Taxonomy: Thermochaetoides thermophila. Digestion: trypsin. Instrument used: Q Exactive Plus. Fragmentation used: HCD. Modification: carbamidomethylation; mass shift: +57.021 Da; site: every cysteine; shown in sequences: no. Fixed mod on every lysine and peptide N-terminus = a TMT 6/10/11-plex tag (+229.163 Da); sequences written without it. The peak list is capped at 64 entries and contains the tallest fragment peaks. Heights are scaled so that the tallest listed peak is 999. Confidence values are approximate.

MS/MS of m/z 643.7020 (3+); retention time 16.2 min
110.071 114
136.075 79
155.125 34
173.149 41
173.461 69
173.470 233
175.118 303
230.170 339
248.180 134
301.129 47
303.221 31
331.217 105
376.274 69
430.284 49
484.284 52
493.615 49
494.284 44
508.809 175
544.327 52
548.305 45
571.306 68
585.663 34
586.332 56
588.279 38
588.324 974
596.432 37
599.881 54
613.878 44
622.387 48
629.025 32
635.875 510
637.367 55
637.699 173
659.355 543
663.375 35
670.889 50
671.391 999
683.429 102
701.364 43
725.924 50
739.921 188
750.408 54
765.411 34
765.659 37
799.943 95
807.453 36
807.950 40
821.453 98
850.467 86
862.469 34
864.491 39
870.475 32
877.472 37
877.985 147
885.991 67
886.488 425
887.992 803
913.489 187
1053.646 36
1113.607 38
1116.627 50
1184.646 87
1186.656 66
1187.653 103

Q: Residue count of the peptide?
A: 12 residues.

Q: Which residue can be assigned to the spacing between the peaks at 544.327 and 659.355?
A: The match is aspartate (D): gap 115.028, residue mass 115.027.

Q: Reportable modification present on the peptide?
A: Nope.

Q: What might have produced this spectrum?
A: TVNDKPIDHYLR
Est. probability: 99%

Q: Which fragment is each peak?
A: y1 +R at 175.12, y4 +HYL at 588.32, y7 +PID at 913.49, y8(2+) +K at 635.88, y10(2+) +ND at 750.41, y11(2+) +V at 799.94, b1 +T at 331.22, b2 +V at 430.28, b3 +N at 544.33, b4 +D at 659.36, b5(2+) +K at 508.81, b7(2+) +PI at 613.88, b8(2+) +D at 671.39, b9(2+) +H at 739.92, b10(2+) +Y at 821.45, b11(2+) +L at 877.99, a1 at 303.22, precursor-H2O(3+) at 637.70, int(HY) at 301.13, int(DKPI) at 683.43, imm. H at 110.07, imm. Y at 136.08, tag ion at 230.17

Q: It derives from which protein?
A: V-type proton ATPase subunit C (CTHT_0059350, G0SEQ7, Chaetomium thermophilum), residues 92 to 103.

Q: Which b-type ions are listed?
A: b1, b2, b3, b4, b5, b7, b8, b9, b10 and b11.

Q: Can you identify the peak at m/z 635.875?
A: The peak at m/z 635.875 is the ion y8(2+), which here means the last 8 residues (KPIDHYLR), charge 2+.